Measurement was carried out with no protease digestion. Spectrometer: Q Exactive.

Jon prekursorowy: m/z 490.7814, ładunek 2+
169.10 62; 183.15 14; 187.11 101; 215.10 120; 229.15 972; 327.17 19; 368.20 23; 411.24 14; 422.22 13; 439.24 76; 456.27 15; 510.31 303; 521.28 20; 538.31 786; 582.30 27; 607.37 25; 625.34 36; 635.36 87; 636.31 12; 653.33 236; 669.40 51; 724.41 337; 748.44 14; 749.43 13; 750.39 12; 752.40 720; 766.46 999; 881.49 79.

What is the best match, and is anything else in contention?
1) VDPNRAVPL: 99%

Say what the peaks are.
229.15	y2
669.40	y6
766.46	y7
881.49	y8
215.10	b2
582.30	b5
653.33	b6
327.17	b6^2
752.40	b7
749.43	y7-17
636.31	b6-17
187.11	a2
625.34	a6
724.41	a7
368.20	PNR internal
439.24	PNRA internal
538.31	PNRAV internal
635.36	PNRAVP internal